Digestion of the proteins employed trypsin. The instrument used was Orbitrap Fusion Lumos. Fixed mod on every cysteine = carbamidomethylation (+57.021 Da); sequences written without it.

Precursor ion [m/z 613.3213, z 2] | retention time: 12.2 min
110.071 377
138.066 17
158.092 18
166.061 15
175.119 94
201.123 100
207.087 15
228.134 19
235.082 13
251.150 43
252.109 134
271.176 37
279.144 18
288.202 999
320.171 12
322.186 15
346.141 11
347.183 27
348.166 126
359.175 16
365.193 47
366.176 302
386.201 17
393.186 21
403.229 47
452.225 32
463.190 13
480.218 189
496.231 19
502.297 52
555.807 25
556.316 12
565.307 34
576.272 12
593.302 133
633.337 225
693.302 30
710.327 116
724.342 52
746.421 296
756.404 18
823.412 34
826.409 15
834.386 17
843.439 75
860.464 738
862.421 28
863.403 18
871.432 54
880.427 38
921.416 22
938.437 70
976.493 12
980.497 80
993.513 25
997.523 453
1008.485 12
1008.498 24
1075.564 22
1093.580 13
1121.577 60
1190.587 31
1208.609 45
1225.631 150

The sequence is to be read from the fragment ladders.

The precursor, m/z 613.3213 with charge state 2+, has neutral mass 1224.628 Da.

For the y series, read from the C-terminus and start from water plus a proton (19.018):
y1 175.119: +156.101 = R
y2 288.202: +113.083 = L/I
y3 403.229: +115.027 = D
y4 502.297: +99.068 = V
y5 633.337: +131.040 = M
y6 746.421: +113.084 = L/I
y7 860.464: +114.043 = N
y8 997.523: +137.059 = H
MH+ - last y ion: 228.11 = tentatively D + L/I, or E + V, or M + P, order unknown

Reading from the N-terminal end, the b series starts at a proton (1.007):
b 366.176: +365.169 = residues not identified by this step
b 480.218: +114.042 = N
b 593.302: +113.084 = L/I
b 724.342: +131.040 = M
b 823.412: +99.070 = V
b 938.437: +115.025 = D
Final b -> MH+ less water: 269.19 = tentatively L/I + R, order unknown

From these steps alone: [228.11]HNLMVDLR. Each L may be isoleucine.

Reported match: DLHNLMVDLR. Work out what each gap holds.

228.11 Da is DL, whose residues add up to 228.111.
Whole peptide: calculated 1224.628 Da, measured 1224.628.

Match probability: 99%
Fragment assignments: 110.071 [imm H] | 158.092 [y_1-17] | 175.119 [y_1] | 201.123 [a_2] | 228.134 [int. NL] | 251.150 [int. LH] | 252.109 [int. HN] | 271.176 [y_2-17] | 288.202 [y_2] | 346.141 [int. MVD] | 348.166 [b_3-18] | 359.175 [int. NLM] | 365.193 [int. LHN] | 366.176 [b_3] | 386.201 [y_3-17] | 403.229 [y_3] | 452.225 [a_4] | 463.190 [b_4-17] | 480.218 [b_4] | 496.231 [int. HNLM] | 502.297 [y_4] | 555.807 [y_9^2] | 565.307 [a_5] | 576.272 [b_5-17] | 593.302 [b_5] | 633.337 [y_5] | 724.342 [b_6] | 746.421 [y_6] | 823.412 [b_7] | 843.439 [y_7-17] | 860.464 [y_7] | 921.416 [b_8-17] | 938.437 [b_8] | 980.497 [y_8-17] | 997.523 [y_8] | 1093.580 [y_9-17] | 1225.631 [prec]